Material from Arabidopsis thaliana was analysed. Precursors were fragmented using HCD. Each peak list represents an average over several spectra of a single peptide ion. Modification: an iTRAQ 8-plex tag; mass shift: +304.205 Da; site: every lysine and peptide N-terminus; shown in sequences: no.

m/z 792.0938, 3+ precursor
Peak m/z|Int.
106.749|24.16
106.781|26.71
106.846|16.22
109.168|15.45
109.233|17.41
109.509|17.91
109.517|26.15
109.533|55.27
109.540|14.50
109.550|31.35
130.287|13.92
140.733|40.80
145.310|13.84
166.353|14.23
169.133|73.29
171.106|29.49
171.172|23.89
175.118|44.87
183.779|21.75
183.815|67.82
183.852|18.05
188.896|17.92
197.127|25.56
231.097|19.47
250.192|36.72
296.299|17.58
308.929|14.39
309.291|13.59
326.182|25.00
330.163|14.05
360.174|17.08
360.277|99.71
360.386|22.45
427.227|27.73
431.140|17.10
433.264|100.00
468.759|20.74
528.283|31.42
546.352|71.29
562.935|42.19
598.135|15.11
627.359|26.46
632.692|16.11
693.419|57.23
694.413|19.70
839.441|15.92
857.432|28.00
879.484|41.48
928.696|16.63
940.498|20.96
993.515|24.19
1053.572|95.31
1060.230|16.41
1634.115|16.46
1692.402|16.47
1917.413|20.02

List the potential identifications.
QLFGEGGASAVPVTEVGQPAR
ID confidence: confident, 99%

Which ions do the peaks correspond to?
{"y1": 175.118, "y5": 528.283, "y6": 627.359, "y8": 857.432, "y10": 1053.572, "b1": 433.264, "b2": 546.352, "b3": 693.419, "b5": 879.484, "b7": 993.515, "y3-NH3": 326.182, "y8-H2O": 839.441, "internal VTE": 330.163, "b3 isotope": 694.413}

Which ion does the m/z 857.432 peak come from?
That peak, m/z 857.432, is y8: the last 8 residues (TEVGQPAR), charge 1+.

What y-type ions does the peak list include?
y1, y5, y6, y8 and y10.

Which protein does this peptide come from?
Sorting nexin 2A (SNX2A, Q8L5Z7), residues 299 to 319.